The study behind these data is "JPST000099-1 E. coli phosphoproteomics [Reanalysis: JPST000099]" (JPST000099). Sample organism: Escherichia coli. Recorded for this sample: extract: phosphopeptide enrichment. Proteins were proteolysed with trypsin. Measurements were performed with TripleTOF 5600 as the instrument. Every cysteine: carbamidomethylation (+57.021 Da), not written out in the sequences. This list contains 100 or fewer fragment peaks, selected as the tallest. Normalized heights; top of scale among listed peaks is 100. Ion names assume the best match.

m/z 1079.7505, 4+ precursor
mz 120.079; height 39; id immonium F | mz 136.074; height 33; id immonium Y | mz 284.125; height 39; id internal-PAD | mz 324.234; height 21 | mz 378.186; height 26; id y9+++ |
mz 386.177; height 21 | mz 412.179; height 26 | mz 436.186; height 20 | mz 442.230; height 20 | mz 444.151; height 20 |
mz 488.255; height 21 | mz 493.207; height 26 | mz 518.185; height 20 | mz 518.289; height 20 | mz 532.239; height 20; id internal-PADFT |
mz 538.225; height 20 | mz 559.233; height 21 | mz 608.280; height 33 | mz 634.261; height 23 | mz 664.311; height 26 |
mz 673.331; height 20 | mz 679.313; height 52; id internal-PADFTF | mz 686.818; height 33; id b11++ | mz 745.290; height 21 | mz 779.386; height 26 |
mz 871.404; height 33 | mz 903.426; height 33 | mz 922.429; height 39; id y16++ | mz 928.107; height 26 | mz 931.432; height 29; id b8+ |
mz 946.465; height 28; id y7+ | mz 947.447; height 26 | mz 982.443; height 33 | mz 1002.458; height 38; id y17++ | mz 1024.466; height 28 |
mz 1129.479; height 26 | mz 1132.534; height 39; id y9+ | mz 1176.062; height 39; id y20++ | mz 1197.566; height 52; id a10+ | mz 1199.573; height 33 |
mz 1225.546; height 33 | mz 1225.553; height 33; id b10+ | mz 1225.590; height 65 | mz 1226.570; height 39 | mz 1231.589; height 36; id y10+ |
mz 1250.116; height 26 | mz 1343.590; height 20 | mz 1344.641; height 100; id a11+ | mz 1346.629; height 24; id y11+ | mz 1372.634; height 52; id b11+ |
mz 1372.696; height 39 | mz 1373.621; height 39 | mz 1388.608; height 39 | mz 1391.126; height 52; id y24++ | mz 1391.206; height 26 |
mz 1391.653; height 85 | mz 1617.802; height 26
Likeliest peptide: DTEGRWSVFFFYPADFTFVCPTELGDVADHYEELQK
Match probability: 0.90
Modifications: only the fixed ones
Molecular formula: C200H275N45O61S
Monoisotopic mass: 4314.9521 Da
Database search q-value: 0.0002
Protein: Alkyl hydroperoxide reductase C (ahpC, P0AE10)
Residues: 28-63
Protein's organism: Escherichia coli
Residues whose order the peaks leave open: D1-V8, P13-F16, T17-V19, P21-G25, A28-D29, H30-K36